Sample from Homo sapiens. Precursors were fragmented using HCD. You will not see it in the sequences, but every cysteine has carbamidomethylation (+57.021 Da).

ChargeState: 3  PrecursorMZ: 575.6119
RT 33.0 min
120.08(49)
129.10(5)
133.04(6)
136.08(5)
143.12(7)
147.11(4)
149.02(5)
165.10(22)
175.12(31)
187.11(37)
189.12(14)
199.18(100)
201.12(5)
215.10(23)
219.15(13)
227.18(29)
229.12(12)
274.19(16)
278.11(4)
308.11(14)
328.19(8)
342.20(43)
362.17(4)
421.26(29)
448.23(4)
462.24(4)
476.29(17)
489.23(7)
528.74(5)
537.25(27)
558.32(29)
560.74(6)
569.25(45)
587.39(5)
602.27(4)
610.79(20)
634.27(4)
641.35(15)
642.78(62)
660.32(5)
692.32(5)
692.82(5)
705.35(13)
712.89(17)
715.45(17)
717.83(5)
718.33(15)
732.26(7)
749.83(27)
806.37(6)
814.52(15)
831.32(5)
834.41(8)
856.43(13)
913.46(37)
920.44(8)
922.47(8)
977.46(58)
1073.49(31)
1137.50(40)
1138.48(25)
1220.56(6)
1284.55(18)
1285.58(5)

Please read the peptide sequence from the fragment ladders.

Given a precursor m/z of 575.6119 and a charge of 3+, the neutral mass equals 1723.814 Da.

The y-ion series, read from the C-terminus, with a start of 19.018 (water plus a proton):
y1 175.12: +156.10 = R
y2 274.19: +99.07 = V
y3 421.26: +147.07 = F
y4 558.32: +137.06 = H
y5 705.35: +147.03 = M(+15.99)
y7 920.44: +215.09 = perhaps N + T, or Q + S (order unknown)
y8 977.46: +57.02 = G
y9 1137.50: +160.04 = C(+57.02)
y10 1284.55: +147.05 = F
Taking the last y ion from MH+ leaves 440.27 = residues not identified by this step

b ions: N-terminus first, starting mass one proton (1.007):
b2 227.18: +226.17 = maybe L/I + L/I
b3 342.20: +115.02 = D

From b 342.20, y 1284.55 and the neutral mass: 99.08 = V

These singly charged ions give only part of the sequence: {226.17}DVFCG{215.09}M(ox)HFVR.

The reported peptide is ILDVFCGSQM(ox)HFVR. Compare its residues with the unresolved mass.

226.17: IL, 226.168 by calculation
215.09: SQ, 215.091 by calculation
The peptide's calculated mass is 1723.817 Da.

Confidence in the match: 99%
Ions assigned: imm. F at 120.08, imm. C(cam) at 133.04, y1 at 175.12, DV-CO internal at 187.11, a2 at 199.18, LD-CO internal at 201.12, DV internal at 215.10, b2 at 227.18, LD internal at 229.12, y2 at 274.19, FC internal at 308.11, LDV internal at 328.19, b3 at 342.20, DVF internal at 362.17, y3 at 421.26, y8^2+ at 489.23, y9-CH4SO^2+ at 537.25, y4 at 558.32, y9-NH3^2+ at 560.74, y9^2+ at 569.25, y10-CH4SO^2+ at 610.79, y10-NH3^2+ at 634.27, y5-CH4SO at 641.35, y10^2+ at 642.78, y11-CH4SO^2+ at 660.32, y11^2+ at 692.32, y11^2+ 13C at 692.82, y5 at 705.35, y12-CH4SO^2+ at 717.83, y12^2+ at 749.83, y13^2+ at 806.37, y8-CH4SO at 913.46, y7 at 920.44, y8 at 977.46, y9-CH4SO at 1073.49, y9 at 1137.50, y10-CH4SO at 1220.56, y10 at 1284.55